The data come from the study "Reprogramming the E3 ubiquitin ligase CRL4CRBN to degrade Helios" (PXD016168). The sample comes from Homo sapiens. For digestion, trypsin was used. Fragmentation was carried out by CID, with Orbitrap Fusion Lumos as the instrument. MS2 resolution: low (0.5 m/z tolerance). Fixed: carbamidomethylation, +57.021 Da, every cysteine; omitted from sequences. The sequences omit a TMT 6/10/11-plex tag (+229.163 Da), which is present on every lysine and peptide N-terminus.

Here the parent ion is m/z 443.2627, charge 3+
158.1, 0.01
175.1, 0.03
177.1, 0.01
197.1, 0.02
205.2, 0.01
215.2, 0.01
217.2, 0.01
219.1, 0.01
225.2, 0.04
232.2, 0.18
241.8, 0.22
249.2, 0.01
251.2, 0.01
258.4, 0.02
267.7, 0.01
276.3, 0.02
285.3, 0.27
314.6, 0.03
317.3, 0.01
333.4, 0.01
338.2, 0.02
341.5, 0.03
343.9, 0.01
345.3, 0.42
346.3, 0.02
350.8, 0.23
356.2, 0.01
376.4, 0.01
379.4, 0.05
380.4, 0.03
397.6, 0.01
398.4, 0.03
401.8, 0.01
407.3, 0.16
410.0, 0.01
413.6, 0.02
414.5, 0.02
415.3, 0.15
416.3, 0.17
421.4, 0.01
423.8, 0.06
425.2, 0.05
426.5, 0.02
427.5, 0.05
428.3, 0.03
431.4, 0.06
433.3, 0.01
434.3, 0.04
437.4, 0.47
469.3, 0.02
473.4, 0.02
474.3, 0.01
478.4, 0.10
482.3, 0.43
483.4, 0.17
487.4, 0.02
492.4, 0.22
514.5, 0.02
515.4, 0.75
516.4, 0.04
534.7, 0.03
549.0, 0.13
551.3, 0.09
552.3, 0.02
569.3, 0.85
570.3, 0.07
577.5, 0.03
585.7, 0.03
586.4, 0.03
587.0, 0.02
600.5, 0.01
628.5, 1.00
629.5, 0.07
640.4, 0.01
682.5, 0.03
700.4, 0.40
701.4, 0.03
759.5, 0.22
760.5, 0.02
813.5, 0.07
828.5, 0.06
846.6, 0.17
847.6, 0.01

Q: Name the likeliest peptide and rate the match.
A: SVVLMSHLGR
Match probability: 0.99
Alternative assignments: none close

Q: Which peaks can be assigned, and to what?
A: 175.1 y1 | 232.2 y2 | 241.8 y4 2+ | 285.3 y5 2+ | 345.3 y3 | 350.8 y6 2+ | 407.3 y7 2+ | 416.3 b2 | 423.8 b6 2+ | 437.4 parent-H2O 3+ | 482.3 y4 | 483.4 y4 13C | 492.4 b7 2+ | 515.4 b3 | 516.4 b3 13C | 549.0 b8 2+ | 551.3 y5-H2O | 569.3 y5 | 570.3 y5 13C | 577.5 b9 2+ | 628.5 b4 | 629.5 b4 13C | 700.4 y6 | 701.4 y6 13C | 759.5 b5 | 760.5 b5 13C | 813.5 y7 | 828.5 b6-H2O | 846.6 b6 | 847.6 b6 13C

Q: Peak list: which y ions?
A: y1, y2, y3, y4, y5, y6 and y7.

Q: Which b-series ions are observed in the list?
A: b2, b3, b4, b5, b6, b7, b8 and b9.

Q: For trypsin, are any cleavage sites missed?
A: Count: 0.

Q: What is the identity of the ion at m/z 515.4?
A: The signal at m/z 515.4 is annotated b3: the first 3 residues (SVV), charge 1+.